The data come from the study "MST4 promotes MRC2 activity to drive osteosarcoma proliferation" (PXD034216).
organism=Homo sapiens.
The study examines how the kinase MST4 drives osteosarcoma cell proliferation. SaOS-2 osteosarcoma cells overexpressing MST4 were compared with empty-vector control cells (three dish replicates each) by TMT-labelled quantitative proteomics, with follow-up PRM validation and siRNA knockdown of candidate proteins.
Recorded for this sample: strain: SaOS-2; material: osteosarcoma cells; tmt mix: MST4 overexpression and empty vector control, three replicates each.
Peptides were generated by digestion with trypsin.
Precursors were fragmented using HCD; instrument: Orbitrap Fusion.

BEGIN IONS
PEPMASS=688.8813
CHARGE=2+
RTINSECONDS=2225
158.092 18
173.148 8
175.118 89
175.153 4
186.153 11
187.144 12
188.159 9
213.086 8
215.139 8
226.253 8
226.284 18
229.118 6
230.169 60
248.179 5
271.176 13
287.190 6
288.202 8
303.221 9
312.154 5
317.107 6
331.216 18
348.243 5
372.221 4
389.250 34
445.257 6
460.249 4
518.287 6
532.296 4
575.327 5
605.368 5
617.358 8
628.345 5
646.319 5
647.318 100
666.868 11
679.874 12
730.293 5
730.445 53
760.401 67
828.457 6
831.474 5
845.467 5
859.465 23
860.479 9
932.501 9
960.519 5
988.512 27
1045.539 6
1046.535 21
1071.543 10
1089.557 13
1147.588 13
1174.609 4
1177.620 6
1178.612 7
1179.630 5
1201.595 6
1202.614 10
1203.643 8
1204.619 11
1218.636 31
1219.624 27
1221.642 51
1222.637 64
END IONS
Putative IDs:
1. (+229.16)-TNSDIVETLR 0.99
Monoisotopic mass: 1375.7510 Da
Bonds covered: 9 of 9
Matched peaks: 158.09: y(1)-NH3, 175.12: y(1), 187.14: int(TL-CO), 215.14: int(TL), 229.12: int(DI), 230.17: whole tag, 271.18: y(2)-NH3, 288.20: y(2), 303.22: a(1), 317.11: int(NSD), 331.22: b(1), 372.22: y(3)-NH3, 389.25: y(3), 445.26: b(2), 518.29: y(4), 532.30: b(3), 617.36: y(5), 647.32: b(4), 679.87: prec-H2O^2, 730.45: y(6), 760.40: b(5), 831.47: a(6), 845.47: y(7), 859.47: b(6), 932.50: y(8), 960.52: a(7), 988.51: b(7), 1046.54: y(9), 1071.54: b(8)-H2O, 1089.56: b(8)